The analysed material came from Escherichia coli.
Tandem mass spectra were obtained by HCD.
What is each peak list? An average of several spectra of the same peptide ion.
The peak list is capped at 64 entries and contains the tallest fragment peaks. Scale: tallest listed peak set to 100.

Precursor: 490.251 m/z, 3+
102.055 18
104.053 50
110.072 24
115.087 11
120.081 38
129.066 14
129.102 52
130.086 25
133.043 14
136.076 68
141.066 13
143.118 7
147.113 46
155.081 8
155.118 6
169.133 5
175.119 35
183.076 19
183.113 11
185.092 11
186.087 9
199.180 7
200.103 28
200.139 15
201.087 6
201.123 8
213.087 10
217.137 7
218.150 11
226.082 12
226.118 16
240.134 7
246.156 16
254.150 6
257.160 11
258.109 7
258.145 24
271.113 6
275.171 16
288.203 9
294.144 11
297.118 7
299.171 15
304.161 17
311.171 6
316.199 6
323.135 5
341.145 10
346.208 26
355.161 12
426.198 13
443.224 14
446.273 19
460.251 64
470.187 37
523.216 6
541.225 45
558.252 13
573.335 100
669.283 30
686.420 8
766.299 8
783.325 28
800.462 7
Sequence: DPQEAQNIINAQK
Chance of being right: 99%
Modified residues: none | Calculated monoisotopic mass: 1467.7318 Da | Intensity explained: 60% | Protein's organism: Escherichia coli
Annotation: E immonium = 102.055 | y_1-H2O+ = 129.102 | y_1-NH3+ = 130.086 | y_1+ = 147.113 | int. EA-H2O = 183.076 | a_2+ = 185.092 | int. NA = 186.087 | int. AQ = 200.103 | int. EA = 201.087 | b_2+ = 213.087 | int. PQ = 226.118 | y_2-H2O+ = 257.160 | int. QE = 258.109 | y_2-NH3+ = 258.145 | y_2+ = 275.171 | int. INA = 299.171 | b_3-H2O+ = 323.135 | b_3+ = 341.145 | y_3+ = 346.208 | int. PQE = 355.161 | int. PQEA = 426.198 | y_4-NH3+ = 443.224 | y_4+ = 460.251 | b_4+ = 470.187 | b_5-H2O+ = 523.216 | b_5+ = 541.225 | y_5+ = 573.335 | b_6+ = 669.283 | y_6+ = 686.420 | b_7-NH3+ = 766.299 | b_7+ = 783.325 | y_7+ = 800.462